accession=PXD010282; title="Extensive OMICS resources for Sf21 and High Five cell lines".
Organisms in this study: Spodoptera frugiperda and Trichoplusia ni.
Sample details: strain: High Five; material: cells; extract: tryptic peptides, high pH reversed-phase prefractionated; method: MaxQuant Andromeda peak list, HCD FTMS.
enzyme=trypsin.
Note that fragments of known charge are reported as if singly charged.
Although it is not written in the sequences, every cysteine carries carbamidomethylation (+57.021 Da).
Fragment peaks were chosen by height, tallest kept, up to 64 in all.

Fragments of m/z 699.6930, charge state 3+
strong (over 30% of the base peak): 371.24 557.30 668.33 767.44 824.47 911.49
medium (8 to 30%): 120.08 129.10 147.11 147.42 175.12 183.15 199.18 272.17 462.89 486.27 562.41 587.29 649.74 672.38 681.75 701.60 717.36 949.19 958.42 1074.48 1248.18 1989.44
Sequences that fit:
  ILM[Oxidation]NPSQDSALSGPLADVPR (confidence 90%)
Modified residues: oxidation on M3 | Formula: C89H149N25O31S | Error: -0.0 ppm | Intensity explained: 56% | Cleavages seen: 8 of 19 | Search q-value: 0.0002 | Source protein: Vam6/Vps39-like protein (LOC113496082, A0A7E5VRT2) | Protein's organism: Trichoplusia ni | Measured neutral mass: 2096.057 Da
Identified fragments: y9 (911.49) | y8 (824.47) | y7 (767.44) | y5 (557.30) | y3 (371.24) | y4 (486.27) | y2 (272.17) | a2 (199.18) | y1 (175.12)